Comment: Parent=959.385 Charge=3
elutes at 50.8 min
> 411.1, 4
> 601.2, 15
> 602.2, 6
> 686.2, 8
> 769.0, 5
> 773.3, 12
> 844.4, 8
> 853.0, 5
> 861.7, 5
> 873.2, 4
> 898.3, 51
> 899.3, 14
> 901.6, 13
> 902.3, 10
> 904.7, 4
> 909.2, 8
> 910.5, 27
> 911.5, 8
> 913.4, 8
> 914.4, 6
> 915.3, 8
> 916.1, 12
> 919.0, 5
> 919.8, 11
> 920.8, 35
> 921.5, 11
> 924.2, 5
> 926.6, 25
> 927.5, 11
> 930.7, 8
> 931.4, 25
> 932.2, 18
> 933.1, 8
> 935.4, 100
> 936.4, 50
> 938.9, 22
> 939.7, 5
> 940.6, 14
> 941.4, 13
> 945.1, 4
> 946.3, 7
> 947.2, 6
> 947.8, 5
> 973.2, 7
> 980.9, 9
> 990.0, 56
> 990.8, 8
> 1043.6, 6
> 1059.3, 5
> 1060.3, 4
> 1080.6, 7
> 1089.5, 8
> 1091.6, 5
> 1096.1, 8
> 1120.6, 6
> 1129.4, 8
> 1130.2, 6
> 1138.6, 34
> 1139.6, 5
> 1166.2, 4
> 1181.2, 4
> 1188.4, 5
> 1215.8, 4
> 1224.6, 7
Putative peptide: EAAEAEPAEPSS[+79.9663]PAAEAEGASASSTSS[+79.9663]PK
Estimated confidence: possible
Next best: EAAEAEPAEPS[+79.9663]SPAAEAEGASASSTSS[+79.9663]PK, unlikely; EAAEAEPAEPSS[+79.9663]PAAEAEGASASSTS[+79.9663]SPK, unlikely; EAAEAEPAEPSS[+79.9663]PAAEAEGASASS[+79.9663]TSSPK, unlikely
Same sequence; the site is what is uncertain.
Measured neutral mass: 2875.133 Da
Fragment matches (first sequence): {"y3": 411.1, "b6": 601.2, "b6 M+1": 602.2, "y6": 686.2, "y7": 773.3, "y8": 844.4, "b9 or y18++": 898.3, "y9-H2O": 913.4, "prec-H3PO4+++": 926.6, "y9": 931.4, "y9 M+1": 932.2, "y20-H2O++": 980.9, "y20++": 990.0, "y11": 1059.3, "y11 M+1": 1060.3, "y23-H3PO4++": 1089.5, "b23++": 1096.1, "y23++": 1138.6, "y12": 1188.4}

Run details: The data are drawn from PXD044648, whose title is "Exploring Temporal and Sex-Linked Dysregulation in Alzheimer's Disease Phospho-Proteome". Source species: Mus musculus. Recorded for this sample: material: hippocampus; time: 9 months of age; extract: TiO2-enriched phosphopeptides. Digestion: trypsin. The instrument was LTQ Orbitrap Elite, and the fragmentation method was CID. The fragment scans are low resolution (about ±0.5 m/z).